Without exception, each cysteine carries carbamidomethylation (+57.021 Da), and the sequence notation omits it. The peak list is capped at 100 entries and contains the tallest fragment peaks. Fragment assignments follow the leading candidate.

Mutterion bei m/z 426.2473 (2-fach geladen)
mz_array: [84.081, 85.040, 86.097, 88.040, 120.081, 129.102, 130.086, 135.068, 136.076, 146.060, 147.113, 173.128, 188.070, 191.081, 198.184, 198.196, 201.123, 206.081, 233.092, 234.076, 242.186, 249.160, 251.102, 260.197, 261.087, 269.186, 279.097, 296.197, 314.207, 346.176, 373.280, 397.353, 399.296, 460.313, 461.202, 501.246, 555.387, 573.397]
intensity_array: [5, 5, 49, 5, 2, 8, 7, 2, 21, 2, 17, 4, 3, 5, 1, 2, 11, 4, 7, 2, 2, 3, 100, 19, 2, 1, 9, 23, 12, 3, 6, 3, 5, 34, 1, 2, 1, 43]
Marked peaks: 84.081 = K-NH3 immonium, 86.097 = L/I immonium, 88.040 = a1, 129.102 = y1-H2O, 130.086 = y1-NH3, 136.076 = Y immonium, 147.113 = y1, 173.128 = internal IS-CO, 201.123 = internal IS, 242.186 = y2-H2O, 251.102 = a2, 260.197 = y2, 261.087 = b2-H2O, 279.097 = b2, 296.197 = internal ISL-H2O, 314.207 = internal ISL, 373.280 = y3, 460.313 = y4, 461.202 = b4-H2O, 555.387 = y5-H2O, 573.397 = y5
What it could be:
1) DYISLIK | 50%
2) DYISILK | 50%
I/L variants: identical fragment masses.
Measured neutral mass: 850.480 Da

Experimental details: Sample origin: Schistosoma mansoni. Sample conditions: material: esophageal fragment; time: adult, 45 days after mouse infection. The protease here was trypsin.